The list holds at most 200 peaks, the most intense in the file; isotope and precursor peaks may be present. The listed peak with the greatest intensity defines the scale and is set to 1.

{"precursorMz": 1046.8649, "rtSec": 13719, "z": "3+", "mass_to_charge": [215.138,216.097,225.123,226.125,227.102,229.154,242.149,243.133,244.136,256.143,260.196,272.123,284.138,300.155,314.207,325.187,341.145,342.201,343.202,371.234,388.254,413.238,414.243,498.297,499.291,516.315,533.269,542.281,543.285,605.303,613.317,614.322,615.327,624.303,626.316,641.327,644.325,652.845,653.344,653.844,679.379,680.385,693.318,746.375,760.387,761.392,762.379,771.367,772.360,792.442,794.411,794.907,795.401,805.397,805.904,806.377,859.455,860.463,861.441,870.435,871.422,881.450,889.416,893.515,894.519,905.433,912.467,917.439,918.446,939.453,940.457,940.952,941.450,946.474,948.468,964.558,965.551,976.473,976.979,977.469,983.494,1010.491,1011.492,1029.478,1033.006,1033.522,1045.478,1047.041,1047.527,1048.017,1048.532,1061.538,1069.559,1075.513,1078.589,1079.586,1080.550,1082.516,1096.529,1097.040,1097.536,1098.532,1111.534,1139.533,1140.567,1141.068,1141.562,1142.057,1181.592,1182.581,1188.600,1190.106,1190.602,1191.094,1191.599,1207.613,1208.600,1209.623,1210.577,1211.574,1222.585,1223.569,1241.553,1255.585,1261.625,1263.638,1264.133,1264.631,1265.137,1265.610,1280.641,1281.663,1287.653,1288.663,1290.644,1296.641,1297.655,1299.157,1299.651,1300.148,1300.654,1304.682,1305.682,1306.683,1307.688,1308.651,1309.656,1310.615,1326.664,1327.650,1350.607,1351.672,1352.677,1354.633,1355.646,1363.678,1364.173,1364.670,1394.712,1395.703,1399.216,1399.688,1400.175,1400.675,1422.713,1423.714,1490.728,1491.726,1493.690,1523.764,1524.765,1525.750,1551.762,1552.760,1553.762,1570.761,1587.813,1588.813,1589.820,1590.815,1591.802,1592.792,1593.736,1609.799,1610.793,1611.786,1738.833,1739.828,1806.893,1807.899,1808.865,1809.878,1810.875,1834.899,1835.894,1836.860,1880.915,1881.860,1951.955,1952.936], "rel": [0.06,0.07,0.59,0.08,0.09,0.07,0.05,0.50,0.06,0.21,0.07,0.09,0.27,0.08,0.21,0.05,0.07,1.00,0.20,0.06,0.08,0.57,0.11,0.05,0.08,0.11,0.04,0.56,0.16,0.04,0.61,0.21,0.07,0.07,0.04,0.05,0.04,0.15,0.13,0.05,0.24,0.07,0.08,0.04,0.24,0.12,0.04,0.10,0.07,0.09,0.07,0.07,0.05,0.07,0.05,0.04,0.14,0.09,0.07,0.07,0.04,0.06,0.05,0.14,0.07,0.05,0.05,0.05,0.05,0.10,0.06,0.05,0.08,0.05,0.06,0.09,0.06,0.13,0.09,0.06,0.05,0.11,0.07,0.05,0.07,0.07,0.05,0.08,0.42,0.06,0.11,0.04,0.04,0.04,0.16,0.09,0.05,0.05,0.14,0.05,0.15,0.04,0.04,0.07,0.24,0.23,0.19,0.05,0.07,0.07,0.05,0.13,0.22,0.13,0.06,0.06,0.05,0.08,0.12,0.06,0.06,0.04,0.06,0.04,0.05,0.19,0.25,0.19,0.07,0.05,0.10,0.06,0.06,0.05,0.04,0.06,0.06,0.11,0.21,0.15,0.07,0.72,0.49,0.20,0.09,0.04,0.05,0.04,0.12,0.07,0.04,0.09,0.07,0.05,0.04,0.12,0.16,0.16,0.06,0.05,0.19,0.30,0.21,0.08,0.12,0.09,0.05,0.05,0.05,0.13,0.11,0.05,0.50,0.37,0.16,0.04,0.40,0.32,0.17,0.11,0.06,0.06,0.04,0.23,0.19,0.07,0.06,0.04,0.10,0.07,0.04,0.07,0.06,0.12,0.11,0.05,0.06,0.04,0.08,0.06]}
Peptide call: [Acetyl]-GHMVKQNSDKIAAEPWPENATLYQQLK, fairly confident or GHMVKQNSDK[Acetyl]IAAEPWPENATLYQQLK, doubtful
The site of the modification is ambiguous.
PTMs: acetylation on the N-terminus
Molecular formula: C139H216N38O43S
Calculated monoisotopic mass: 3137.5604 Da
Mass error: +4.0 ppm
Explained intensity: 29%
Backbone bonds with an ion: 12 of 26
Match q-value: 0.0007
Protein: Metaxin-2 (MTX2, A0A5F4WBC3)
Protein positions: 2-28
Protein's organism: Callithrix jacchus
Fragment annotation, taking the likeliest candidate: 1304.682 -> y11 | 1551.762 -> b14 | 1305.682 -> y11 13C | 1587.813 -> y13 | 1552.760 -> b14 13C | 1588.813 -> y13 13C | 679.379 -> y5 | 1190.602 -> y10-17 | 1306.683 -> y11 13C2 | 1589.820 -> y13 13C2 | 1553.762 -> b14 13C2 | 1078.589 -> y9 | 652.845 -> y11^2+ | 893.515 -> y7 | 1523.764 -> a14 | 653.344 -> y11^2+ 13C | 1422.713 -> b13 | 1834.899 -> b16 | 1524.765 -> a14 13C | 516.315 -> y4 | 1835.894 -> b16 13C | 1590.815 -> y13 13C3 | 1806.893 -> a16 | 1280.641 -> b11 | 1423.714 -> b13 13C | 1307.688 -> y11 13C3 | 1079.586 -> y9 13C | 272.123 -> internal AAE | 1351.672 -> b12 | 499.291 -> y4-17 | 388.254 -> y3 | 894.519 -> y7 13C | 680.385 -> y5 13C | 260.196 -> y2 | 1807.899 -> a16 13C | 341.145 -> internal PEN | 1352.677 -> b12 13C | 794.411 -> y13^2+ | 794.907 -> y13^2+ 13C | 1287.653 -> y11-17 | 1191.599 -> y10-17 13C | 1394.712 -> a13 | 1288.663 -> y11-17 13C | 653.844 -> y11^2+ 13C2 | 1208.600 -> y21^2+ | 626.316 -> internal PENATL | 644.325 -> y11-17^2+ | 533.269 -> internal LYQQ

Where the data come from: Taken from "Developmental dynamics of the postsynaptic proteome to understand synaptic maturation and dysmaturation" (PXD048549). Organisms in this study: Callithrix jacchus and Mus musculus. Sample conditions: health: normal; time: adult; extract: postsynaptic density fraction. Proteolysis was carried out with trypsin. MS/MS on Q Exactive HF-X, fragmentation by HCD.